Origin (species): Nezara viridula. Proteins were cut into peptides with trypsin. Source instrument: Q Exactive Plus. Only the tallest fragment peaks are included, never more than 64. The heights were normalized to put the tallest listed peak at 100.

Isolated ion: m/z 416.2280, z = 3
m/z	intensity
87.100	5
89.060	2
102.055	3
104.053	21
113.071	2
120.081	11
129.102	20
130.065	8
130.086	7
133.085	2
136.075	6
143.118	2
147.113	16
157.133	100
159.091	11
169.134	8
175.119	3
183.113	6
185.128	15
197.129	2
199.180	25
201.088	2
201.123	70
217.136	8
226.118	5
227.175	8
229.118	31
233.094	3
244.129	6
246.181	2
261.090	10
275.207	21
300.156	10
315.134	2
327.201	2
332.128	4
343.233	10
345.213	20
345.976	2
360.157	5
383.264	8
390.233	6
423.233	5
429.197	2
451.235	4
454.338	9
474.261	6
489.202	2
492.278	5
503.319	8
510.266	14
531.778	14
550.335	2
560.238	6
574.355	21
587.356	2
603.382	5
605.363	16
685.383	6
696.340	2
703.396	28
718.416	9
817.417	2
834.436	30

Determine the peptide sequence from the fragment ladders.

The precursor's neutral mass is 1245.662 Da, given m/z 416.2280 and charge 3+.

The y ladder begins at 19.018 (water plus a proton) and is read from the C-terminus:
y1 147.113: +128.095 = K
y2 275.207: +128.094 = K
y3 390.233: +115.026 = D
y4 503.319: +113.086 = L/I
y5 574.355: +71.036 = A
y6 703.396: +129.041 = E
y7 834.436: +131.040 = M
Subtract the last y ion from the whole peptide (MH+): 412.23 = a gap of unknown composition

b fragments, read from the N-terminus, starting with one proton (1.007):
b2 185.128: +184.121 = perhaps A + L/I (order unknown)
b3 300.156: +115.028 = D

From b 300.156, y 834.436 and the neutral mass: 113.08 = L/I

The steps fix [184.121 Da]DLMEALDKK, where a mass stands for residues that they leave open. L = Leu or Ile.

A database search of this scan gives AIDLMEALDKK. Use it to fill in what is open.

184.121: AI, 184.121 by calculation
Calculated mass 1245.664 Da; observed 1245.662 Da.

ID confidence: high
Peak identities:
147.113	y1
275.207	y2
390.233	y3
503.319	y4
574.355	y5
703.396	y6
834.436	y7
474.261	y8 2+
531.778	y9 2+
185.128	b2
300.156	b3
129.102	y1-H2O
130.086	y1-NH3
685.383	y6-H2O
817.417	y7-NH3
157.133	a2
201.088	EA internal
201.123	ID-CO internal
229.118	ID internal
233.094	ME-CO internal
244.129	DK internal
261.090	ME internal
332.128	MEA internal
360.157	DLM internal
429.197	EALD internal
489.202	DLME internal
102.055	Imm-E
104.053	Imm-M